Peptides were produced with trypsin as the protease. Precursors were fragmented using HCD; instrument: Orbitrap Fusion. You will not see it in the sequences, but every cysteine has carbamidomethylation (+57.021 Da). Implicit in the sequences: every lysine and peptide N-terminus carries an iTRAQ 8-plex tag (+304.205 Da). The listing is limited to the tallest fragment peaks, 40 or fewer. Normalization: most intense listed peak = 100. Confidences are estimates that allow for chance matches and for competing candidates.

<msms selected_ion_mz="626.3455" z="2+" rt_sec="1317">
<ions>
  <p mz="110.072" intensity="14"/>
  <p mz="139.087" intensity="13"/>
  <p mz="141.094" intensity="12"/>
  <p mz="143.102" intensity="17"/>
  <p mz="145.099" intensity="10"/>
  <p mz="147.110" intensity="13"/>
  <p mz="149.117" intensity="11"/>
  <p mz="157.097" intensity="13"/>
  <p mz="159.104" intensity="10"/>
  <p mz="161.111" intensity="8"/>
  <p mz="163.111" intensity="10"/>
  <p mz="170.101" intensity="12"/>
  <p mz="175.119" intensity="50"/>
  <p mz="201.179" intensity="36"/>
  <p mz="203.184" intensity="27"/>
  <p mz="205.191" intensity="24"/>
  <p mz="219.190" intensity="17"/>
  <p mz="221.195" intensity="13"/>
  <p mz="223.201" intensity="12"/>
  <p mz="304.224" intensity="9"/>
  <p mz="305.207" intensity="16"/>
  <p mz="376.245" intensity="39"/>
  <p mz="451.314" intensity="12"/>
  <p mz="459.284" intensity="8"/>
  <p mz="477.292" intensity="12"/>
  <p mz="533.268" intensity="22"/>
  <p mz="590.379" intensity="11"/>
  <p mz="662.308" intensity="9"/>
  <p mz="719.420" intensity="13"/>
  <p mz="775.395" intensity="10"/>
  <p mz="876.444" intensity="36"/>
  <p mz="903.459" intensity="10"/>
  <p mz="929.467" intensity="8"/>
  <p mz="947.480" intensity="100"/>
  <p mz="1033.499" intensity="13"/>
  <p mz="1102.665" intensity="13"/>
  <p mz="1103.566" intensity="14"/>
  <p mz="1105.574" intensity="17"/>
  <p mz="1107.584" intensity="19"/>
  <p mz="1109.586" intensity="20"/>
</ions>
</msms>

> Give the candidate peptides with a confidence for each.
ATLEQTER
Match confidence: 99%

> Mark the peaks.
y1 (175.119) | b1 (376.245) | b2-H2O (459.284) | b2 (477.292) | y4 (533.268) | b3 (590.379) | y5 (662.308) | b4 (719.420) | y6 (775.395) | y7 (876.444)